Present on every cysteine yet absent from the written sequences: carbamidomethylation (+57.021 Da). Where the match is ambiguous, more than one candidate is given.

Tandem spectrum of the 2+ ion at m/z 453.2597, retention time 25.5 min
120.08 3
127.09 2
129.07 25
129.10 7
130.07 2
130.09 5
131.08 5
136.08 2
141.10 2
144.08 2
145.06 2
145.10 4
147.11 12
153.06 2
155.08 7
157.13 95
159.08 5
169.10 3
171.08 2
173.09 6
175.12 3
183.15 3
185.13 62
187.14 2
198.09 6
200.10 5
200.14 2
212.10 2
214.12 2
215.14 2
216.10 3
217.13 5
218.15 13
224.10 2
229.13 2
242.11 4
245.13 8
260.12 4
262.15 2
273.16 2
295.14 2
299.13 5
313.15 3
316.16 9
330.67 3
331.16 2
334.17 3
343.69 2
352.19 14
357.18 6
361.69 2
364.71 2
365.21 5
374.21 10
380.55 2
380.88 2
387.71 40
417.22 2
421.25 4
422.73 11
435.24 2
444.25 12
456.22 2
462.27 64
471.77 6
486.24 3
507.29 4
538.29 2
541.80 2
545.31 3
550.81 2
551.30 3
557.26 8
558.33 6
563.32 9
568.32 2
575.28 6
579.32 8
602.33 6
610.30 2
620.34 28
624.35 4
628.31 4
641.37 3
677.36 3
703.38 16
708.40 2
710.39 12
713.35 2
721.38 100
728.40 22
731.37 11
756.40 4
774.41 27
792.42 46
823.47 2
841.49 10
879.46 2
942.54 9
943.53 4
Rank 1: LATGTPFAK [0.99]
Calculated monoisotopic mass: 904.5018 Da
Precursor error: +3.3 ppm
Matched intensity: 67%
Bonds covered: 8 of 8
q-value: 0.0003
Protein's organism: Caenorhabditis elegans
Marked peaks:
- 721.38: y7+
- 157.13: a2+
- 462.27: y4+
- 185.13: b2+
- 792.42: y8+
- 387.71: y8-H2O++
- 620.34: y6+
- 774.41: y8-H2O+
- 703.38: y7-H2O+
- 352.19: y7-H2O++
- 218.15: y2+
- 147.11: y1+
- 316.16: int(PFA)
- 563.32: y5+
- 245.13: int(PF)
- 155.08: int(AT-H2O)
- 129.10: y1-H2O+
- 602.33: y6-H2O+
- 173.09: int(AT)
- 217.13: int(PF-CO)
- 159.08: int(TG)
- 130.09: y1-NH3+
- 131.08: int(TG-CO)
- 365.21: y3+
- 260.12: int(TGT)
- 145.10: int(AT-CO)
- 242.11: int(TGT-H2O)
- 545.31: y5-H2O+
- 120.08: immonium F
- 273.16: y5-H2O++
- 200.14: y2-H2O+

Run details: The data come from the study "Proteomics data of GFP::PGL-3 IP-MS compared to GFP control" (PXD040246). Species sampled: Caenorhabditis elegans. Sample conditions: material: embryos; treatment: heat stress (26 °C); extract: GFP-Trap immunoprecipitation. Proteolytic enzyme: trypsin. Instrument = Orbitrap Exploris 480; fragmentation = HCD.